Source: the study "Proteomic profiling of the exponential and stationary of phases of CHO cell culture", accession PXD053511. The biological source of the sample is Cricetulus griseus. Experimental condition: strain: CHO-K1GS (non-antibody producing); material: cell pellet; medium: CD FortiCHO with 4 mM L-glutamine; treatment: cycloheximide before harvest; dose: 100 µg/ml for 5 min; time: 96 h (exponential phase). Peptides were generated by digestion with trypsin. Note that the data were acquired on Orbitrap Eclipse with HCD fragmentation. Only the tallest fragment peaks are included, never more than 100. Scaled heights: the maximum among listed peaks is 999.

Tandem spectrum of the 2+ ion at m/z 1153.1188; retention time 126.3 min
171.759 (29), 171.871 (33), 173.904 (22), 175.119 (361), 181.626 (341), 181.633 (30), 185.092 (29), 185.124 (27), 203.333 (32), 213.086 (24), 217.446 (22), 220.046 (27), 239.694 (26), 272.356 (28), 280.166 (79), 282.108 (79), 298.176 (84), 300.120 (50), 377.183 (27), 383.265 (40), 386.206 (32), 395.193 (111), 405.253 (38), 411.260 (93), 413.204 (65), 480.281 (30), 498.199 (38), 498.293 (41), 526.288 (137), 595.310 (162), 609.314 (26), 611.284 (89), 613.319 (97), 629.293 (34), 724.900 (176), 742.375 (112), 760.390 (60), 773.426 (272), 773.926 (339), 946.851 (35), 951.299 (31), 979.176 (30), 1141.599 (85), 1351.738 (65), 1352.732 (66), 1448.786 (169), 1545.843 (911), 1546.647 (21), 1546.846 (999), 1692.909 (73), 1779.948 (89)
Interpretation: DPSLLSFPPPLPALGELWEAR
Reliability: 0.99
Mods: none
Elemental formula: C109H165N25O30
Calculated mass: 2304.2154 Da
Mass error: +3.3 ppm
Cleavages seen: 10 of 20
Organism: Cricetulus griseus
Precursor neutral mass: 2304.223 Da
Order not shown by the fragments: D1-P2, P10-L11, P12-A20
Fragment assignments: y1 175.119; a2 185.092; b2 213.086; int(PSL-18) 280.166; b3-18 282.108; int(PSL) 298.176; b3 300.120; b4-18 395.193; int(PPPL) 405.253; int(PSLL) 411.260; b4 413.204; a5 498.293; b5 526.288; b6-18 595.310; b6 613.319; y13^2+ 724.900; b7-18 742.375; b7 760.390; y14^2+ 773.426; y14^2+ isotope 773.926; y10 1141.599; y12 1351.738; y12 isotope 1352.732; y13 1448.786; y14 1545.843; y14 isotope 1546.846; y15 1692.909; y16 1779.948